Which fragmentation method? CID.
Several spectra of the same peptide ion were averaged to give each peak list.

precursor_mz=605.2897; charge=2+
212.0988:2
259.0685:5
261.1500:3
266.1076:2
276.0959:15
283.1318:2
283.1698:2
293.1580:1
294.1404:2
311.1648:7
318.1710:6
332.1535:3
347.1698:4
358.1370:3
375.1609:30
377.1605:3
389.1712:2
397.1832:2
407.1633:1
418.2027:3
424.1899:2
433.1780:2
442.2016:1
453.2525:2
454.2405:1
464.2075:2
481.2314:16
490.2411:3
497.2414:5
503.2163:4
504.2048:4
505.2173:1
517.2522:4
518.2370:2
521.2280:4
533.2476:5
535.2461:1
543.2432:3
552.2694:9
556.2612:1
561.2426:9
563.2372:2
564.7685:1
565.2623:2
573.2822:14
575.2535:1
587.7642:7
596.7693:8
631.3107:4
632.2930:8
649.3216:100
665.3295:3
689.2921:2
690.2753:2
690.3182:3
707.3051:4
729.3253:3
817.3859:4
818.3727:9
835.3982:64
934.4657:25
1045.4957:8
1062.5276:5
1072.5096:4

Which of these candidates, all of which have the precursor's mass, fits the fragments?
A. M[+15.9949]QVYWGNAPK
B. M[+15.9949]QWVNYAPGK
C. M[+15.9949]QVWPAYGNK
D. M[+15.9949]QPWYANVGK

The answer is C. A count of matched b and y ions gives 6 for A, 5 for B, 13 for C and 3 for D.

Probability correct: 99%
Peak assignments: 261.15 = y2; 318.17 = y3; 481.23 = y4; 552.27 = y5; 649.32 = y6; 835.40 = y7; 418.20 = y7^2+; 934.47 = y8; 1062.53 = y9; 276.10 = b2; 375.16 = b3; 561.24 = b4; 729.33 = b6; 464.21 = y4-17; 535.25 = y5-17; 632.29 = y6-17; 818.37 = y7-17; 1045.50 = y9-17; 212.10 = b2-64; 259.07 = b2-17; 311.16 = b3-64; 358.14 = b3-17; 497.24 = b4-64; 543.24 = b4-18; 665.33 = b6-64; 347.17 = a3; 533.25 = a4; 573.28 = parent-64^2+; 596.77 = parent-17^2+; 332.15 = int. PAY; 389.17 = int. PAYG; 454.24 = int. VWPA; 503.22 = int. PAYGN; 518.24 = int. WPAY